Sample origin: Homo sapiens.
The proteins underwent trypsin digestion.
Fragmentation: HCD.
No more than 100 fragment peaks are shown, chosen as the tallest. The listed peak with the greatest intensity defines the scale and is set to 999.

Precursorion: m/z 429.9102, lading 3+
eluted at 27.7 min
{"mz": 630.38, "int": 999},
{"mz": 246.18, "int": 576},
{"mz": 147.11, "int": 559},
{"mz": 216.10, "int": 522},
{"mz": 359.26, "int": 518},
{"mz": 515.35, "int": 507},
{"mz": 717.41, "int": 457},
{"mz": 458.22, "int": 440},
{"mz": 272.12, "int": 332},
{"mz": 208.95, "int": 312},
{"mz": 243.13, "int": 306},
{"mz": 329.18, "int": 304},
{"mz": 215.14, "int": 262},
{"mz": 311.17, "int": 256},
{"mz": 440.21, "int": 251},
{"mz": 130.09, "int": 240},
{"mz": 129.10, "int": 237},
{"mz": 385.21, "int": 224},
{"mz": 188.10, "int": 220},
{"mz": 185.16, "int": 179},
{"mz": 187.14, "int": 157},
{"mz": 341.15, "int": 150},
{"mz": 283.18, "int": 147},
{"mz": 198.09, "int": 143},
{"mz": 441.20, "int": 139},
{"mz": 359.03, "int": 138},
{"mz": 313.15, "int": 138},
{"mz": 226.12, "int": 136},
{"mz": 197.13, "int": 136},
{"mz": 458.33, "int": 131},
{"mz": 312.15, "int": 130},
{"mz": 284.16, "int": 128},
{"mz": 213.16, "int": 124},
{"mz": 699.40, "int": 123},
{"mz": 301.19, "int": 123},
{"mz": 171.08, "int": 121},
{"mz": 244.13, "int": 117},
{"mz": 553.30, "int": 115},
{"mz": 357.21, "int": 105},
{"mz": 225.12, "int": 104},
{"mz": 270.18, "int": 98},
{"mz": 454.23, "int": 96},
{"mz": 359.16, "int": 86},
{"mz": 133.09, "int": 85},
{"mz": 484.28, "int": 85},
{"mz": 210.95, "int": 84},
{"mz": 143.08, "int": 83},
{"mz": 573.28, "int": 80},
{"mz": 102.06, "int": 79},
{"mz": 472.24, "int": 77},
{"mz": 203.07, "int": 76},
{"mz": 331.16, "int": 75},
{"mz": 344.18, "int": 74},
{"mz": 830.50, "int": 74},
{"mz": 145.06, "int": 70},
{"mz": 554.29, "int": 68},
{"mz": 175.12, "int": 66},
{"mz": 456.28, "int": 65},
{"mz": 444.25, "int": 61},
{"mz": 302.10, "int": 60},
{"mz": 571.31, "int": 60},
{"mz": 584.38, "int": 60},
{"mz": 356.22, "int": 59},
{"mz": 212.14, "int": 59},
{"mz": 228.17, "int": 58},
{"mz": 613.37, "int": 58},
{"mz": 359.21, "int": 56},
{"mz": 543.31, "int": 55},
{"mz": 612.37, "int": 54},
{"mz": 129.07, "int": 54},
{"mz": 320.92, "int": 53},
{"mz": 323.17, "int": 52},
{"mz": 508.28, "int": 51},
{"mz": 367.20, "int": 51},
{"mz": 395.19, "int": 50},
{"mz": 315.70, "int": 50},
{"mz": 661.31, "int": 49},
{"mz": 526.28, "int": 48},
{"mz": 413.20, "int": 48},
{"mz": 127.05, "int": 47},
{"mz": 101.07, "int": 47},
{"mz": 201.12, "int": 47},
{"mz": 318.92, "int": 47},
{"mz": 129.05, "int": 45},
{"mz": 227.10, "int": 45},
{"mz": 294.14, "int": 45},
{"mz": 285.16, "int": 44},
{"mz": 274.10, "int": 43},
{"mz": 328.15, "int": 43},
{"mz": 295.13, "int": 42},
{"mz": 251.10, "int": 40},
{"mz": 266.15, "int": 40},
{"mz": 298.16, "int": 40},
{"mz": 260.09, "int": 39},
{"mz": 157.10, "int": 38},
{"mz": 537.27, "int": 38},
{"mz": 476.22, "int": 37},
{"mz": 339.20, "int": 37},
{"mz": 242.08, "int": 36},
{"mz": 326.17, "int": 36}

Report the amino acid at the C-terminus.
Lysine, K.

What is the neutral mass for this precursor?
1286.709 Da = 3 × (m/z − 1.00728).

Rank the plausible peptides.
{"NTLELSN[Deamidated]GVIVK": "99%"}

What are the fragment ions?
102.06 -> immonium E; 129.10 -> y1-H2O; 130.09 -> y1-NH3; 147.11 -> y1; 157.10 -> internal GV; 185.16 -> internal VI-CO; 187.14 -> internal TL-CO; 188.10 -> a2; 197.13 -> internal TL-H2O; 198.09 -> b2-H2O; 201.12 -> internal LS; 203.07 -> internal SN[Deamidated]; 213.16 -> internal VI; 215.14 -> internal TL; 216.10 -> b2; 225.12 -> internal LE-H2O; 228.17 -> y2-H2O; 242.08 -> internal SN[Deamidated]G-H2O; 243.13 -> internal LE; 246.18 -> y2; 260.09 -> internal SN[Deamidated]G; 270.18 -> internal GVI; 272.12 -> internal N[Deamidated]GV; 301.19 -> a3; 311.17 -> b3-H2O; 312.15 -> b3-NH3; 315.70 -> y6²⁺; 326.17 -> internal TLE-H2O; 329.18 -> b3; 344.18 -> internal TLE; 356.22 -> internal LEL; 359.21 -> y7²⁺; 359.26 -> y3; 385.21 -> internal N[Deamidated]GVI; 440.21 -> b4-H2O; 441.20 -> b4-NH3; 458.22 -> b4; 458.33 -> y4; 515.35 -> y5; 543.31 -> a5; 553.30 -> b5-H2O; 571.31 -> b5; 630.38 -> y6; 699.40 -> y7-H2O; 717.41 -> y7; 830.50 -> y8

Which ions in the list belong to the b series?
b2, b3, b4 and b5.

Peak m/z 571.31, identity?
m/z 571.31 = b5; the first 5 residues (NTLEL), charge 1+.